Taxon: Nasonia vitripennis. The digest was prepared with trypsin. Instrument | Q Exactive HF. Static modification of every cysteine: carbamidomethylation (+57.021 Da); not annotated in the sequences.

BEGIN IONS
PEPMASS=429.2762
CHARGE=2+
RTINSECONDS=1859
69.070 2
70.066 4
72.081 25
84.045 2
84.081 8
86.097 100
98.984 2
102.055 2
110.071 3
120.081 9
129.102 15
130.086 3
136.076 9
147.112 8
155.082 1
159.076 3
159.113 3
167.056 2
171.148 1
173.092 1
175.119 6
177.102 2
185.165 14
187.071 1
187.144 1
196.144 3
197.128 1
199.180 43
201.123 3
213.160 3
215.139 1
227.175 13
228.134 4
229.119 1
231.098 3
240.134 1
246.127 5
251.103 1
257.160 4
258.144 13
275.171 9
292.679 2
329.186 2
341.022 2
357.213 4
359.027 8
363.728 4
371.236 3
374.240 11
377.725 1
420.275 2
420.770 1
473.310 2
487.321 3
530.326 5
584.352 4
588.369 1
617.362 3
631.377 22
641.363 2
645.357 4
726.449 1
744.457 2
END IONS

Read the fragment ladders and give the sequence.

A neutral mass of 856.538 Da follows from the precursor at m/z 429.2762 with charge 2+.

y series read C-terminus first; origin at water plus a proton (19.018):
y1 147.112: +128.094 = K
y2 275.171: +128.059 = Q
y3 374.240: +99.069 = V
y4 473.310: +99.070 = V
y5 530.326: +57.016 = G
y6 631.377: +101.051 = T
y7 744.457: +113.080 = L/I
From the final y ion to the whole peptide (MH+): 113.09 = L/I

ILTGVVQK is the matched peptide, and its calculated mass is 856.538 Da. These steps cannot tell L from I.

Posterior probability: 99%
Peak assignments: y1 +K at 147.112, y2 +Q at 275.171, y3 +V at 374.240, y4 +V at 473.310, y5 +G at 530.326, y6 +T at 631.377, y7 +L at 744.457, b2 +IL at 227.175, y1-H2O at 129.102, y1-NH3 at 130.086, y2-H2O at 257.160, y2-NH3 at 258.144, y3-NH3 at 357.213, y7-H2O at 726.449, y7-H2O^2 at 363.728, a2 at 199.180, parent-H2O^2 at 420.275, int TG at 159.076, int LT-CO at 187.144, int LT-H2O at 197.128, int LT at 215.139, int VQ at 228.134, immonium V at 72.081, immonium Q-NH3 at 84.045, immonium K-NH3 at 84.081, immonium L/I at 86.097